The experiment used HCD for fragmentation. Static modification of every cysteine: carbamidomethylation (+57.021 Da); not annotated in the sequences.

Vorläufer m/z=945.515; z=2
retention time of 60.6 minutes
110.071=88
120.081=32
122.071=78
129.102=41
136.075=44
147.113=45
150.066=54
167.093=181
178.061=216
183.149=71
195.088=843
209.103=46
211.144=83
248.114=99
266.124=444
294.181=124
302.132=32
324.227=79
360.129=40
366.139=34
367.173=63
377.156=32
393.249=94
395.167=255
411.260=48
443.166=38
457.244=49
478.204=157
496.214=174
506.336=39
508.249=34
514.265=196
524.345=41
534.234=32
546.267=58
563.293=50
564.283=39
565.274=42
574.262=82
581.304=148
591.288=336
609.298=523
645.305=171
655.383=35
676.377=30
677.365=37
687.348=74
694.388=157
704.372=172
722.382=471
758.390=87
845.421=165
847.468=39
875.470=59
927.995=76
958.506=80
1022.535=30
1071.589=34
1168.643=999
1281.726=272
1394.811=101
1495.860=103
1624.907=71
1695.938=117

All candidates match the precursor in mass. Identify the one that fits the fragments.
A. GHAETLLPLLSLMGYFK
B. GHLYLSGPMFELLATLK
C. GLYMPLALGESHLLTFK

A, GHAETLLPLLSLMGYFK. How many b and y ions match? 21 for A, 3 for B and 2 for C.

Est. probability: 0.99
Ion assignments: y1 = 147.113 | y2 = 294.181 | y3 = 457.244 | y4 = 514.265 | y5 = 645.305 | y6 = 758.390 | y7 = 845.421 | y8 = 958.506 | y9 = 1071.589 | y10 = 1168.643 | y11 = 1281.726 | y12 = 1394.811 | y13 = 1495.860 | y14 = 1624.907 | y15 = 1695.938 | b2 = 195.088 | b3 = 266.124 | b4 = 395.167 | b5 = 496.214 | b6 = 609.298 | b7 = 722.382 | y1-H2O = 129.102 | b3-H2O = 248.114 | b4-H2O = 377.156 | b5-H2O = 478.204 | b6-H2O = 591.288 | b7-H2O = 704.372 | a2 = 167.093 | a4 = 367.173 | a6 = 581.304 | a7 = 694.388 | internal-LP-CO = 183.149 | internal-HA = 209.103 | internal-LP = 211.144 | internal-AET = 302.132 | internal-LLP = 324.227 | internal-PLLS = 411.260 | internal-PLLSL = 524.345 | internal-PLLSLM = 655.383 | imm H = 110.071 | imm F = 120.081 | imm Y = 136.075